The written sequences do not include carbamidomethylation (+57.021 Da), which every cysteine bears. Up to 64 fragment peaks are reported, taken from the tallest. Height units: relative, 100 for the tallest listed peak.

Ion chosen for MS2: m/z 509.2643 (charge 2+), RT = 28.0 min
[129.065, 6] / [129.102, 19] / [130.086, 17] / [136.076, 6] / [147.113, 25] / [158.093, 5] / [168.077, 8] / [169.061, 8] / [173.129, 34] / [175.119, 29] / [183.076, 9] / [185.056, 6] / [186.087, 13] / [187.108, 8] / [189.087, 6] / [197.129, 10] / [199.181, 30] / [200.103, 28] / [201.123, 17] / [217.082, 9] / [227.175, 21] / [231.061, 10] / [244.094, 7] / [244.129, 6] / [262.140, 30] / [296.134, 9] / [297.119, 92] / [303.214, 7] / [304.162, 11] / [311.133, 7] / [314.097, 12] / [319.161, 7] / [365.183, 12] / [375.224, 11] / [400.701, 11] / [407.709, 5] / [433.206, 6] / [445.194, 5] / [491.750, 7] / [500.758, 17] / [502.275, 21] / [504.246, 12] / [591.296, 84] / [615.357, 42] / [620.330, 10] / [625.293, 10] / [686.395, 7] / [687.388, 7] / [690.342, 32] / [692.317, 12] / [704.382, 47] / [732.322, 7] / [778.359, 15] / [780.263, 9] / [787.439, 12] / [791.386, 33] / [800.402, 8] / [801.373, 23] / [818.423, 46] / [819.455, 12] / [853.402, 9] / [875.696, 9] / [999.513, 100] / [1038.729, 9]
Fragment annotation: 147.113 -> y_1 +K | 262.140 -> y_2 +D | 375.224 -> y_3 +L | 591.296 -> y_5 +SE | 704.382 -> y_6 +L | 186.087 -> b_2 +QG | 129.102 -> y_1-H2O | 130.086 -> y_1-NH3 | 244.129 -> y_2-H2O | 168.077 -> b_2-H2O | 169.061 -> b_2-NH3 | 296.134 -> b_3-H2O | 297.119 -> b_3-NH3 | 625.293 -> b_6-H2O | 853.402 -> b_8-H2O | 158.093 -> a_2 | 445.194 -> internal SELD
Top hit: QGQLSELDK, secure, 99%
Modifications: none | Matched intensity: 34% | Bonds covered: 6 of 8 | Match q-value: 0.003 | Taxon: Homo sapiens | Precursor neutral mass: 1016.514 Da | Stretches of unproven order: Q1-G2, S5-E6

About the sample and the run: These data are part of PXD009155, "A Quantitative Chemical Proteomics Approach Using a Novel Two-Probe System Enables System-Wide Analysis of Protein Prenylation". The study's record names Homo sapiens and Mus musculus. Digestion enzyme: trypsin. Instrument | Q Exactive.